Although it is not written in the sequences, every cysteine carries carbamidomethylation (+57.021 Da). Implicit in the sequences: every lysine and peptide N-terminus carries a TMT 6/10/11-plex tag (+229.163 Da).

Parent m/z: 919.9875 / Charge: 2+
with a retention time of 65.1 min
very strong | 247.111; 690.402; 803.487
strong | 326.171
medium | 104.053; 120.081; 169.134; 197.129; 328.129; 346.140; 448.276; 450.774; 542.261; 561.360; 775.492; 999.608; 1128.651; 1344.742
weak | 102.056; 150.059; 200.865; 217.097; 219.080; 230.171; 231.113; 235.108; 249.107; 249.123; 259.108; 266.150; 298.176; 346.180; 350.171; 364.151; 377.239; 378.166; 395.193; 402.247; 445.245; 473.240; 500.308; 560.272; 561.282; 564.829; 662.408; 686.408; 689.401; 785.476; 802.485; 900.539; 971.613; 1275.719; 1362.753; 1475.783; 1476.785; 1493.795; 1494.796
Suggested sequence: FALEIPVEFSMVPM (prob. 99%)
PTMs: only the fixed ones
Molecular formula: C84[13C]4H136N15[15N]O22S2
Precursor error: +2.4 ppm
Matched intensity: 87%
Bonds covered: 13 of 13
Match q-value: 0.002
Source protein: Murinoglobulin-1 (Mug1, P28665)
Position in protein: 516-529
Measured neutral mass: 1837.960 Da
Residues the ladder does not order: none
Fragment annotation: y1 +M at 150.059 | y2 +P at 247.111 | y3 +V at 346.180 | b1 +F at 377.239 | b2 +A at 448.276 | b3 +L at 561.360 | b4 +E at 690.402 | b5 +I at 803.487 | b6 +P at 900.539 | b7 +V at 999.608 | b8 +E at 1128.651 | b9 +F at 1275.719 | b10 +S at 1362.753 | b11 +M at 1493.795 | b5-H2O at 785.476 | b10-H2O at 1344.742 | b11-H2O at 1475.783 | a4 at 662.408 | a5 at 775.492 | a7 at 971.613 | int. PV-CO at 169.134 | int. PV at 197.129 | int. FS-H2O at 217.097 | int. SM at 219.080 | int. FS at 235.108 | int. PVE at 326.171 | int. EFS-H2O at 346.140 | int. EFS at 364.151 | int. PVEF at 473.240 | int. PVEFS at 560.272 | imm(E) at 102.056 | imm(M) at 104.053 | imm(F) at 120.081 | tag ion at 230.171 | b11-H2O 13C at 1476.785 | b11 13C at 1494.796

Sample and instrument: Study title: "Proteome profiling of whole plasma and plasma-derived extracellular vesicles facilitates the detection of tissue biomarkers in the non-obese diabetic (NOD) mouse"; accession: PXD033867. Derived from Mus musculus. Experimental condition: strain: NOD; fraction: HiRIEF fraction 02. The digestion used trypsin. The mass spectrometer used was Q Exactive HF, with HCD as the fragmentation method.